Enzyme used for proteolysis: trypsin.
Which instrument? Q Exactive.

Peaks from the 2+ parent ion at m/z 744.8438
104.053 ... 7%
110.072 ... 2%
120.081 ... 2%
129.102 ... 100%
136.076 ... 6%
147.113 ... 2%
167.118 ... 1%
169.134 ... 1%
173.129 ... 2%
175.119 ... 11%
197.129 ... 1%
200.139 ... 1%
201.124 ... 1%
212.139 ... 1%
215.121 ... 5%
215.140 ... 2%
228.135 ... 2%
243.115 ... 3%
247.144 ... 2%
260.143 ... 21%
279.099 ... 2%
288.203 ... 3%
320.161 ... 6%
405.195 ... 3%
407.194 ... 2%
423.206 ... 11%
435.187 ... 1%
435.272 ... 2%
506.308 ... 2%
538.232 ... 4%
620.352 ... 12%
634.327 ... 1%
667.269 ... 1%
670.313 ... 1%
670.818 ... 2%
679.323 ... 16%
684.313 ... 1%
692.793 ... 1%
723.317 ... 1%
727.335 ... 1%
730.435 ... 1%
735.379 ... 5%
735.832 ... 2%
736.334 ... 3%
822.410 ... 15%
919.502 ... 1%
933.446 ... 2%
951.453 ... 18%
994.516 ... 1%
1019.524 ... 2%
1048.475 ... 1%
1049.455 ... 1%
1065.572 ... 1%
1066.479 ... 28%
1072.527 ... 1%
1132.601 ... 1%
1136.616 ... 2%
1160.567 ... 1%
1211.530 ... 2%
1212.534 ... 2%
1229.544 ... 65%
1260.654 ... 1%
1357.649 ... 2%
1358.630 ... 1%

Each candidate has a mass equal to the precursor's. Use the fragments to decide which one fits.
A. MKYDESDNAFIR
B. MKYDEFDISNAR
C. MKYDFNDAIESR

Candidate A, MKYDESDNAFIR.

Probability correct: 99%
Explained peaks: 1229.544 is y10 | 1066.479 is y9 | 260.143 is b2 | 951.453 is y8 | 679.323 is y11++ | 822.410 is y7 | 620.352 is y5 | 423.206 is b3 | 175.119 is y1 | 104.053 is imm. M | 136.076 is imm. Y | 735.379 is y6 | 538.232 is b4 | 243.115 is b2-NH3 | 736.334 is prec-NH3++ | 288.203 is y2 | 405.195 is b3-H2O | 435.272 is y3 | 735.832 is prec-H2O++ | 279.099 is YD internal | 933.446 is y8-H2O | 1357.649 is y11 | 1212.534 is y10-H2O M+1 | 506.308 is y4 | 1211.530 is y10-H2O | 670.818 is y11-H2O++ M+1 | 407.194 is KYD internal | 120.081 is imm. F | 667.269 is b5 | 1049.455 is y9-NH3 | 670.313 is y11-H2O++ | 1048.475 is y9-H2O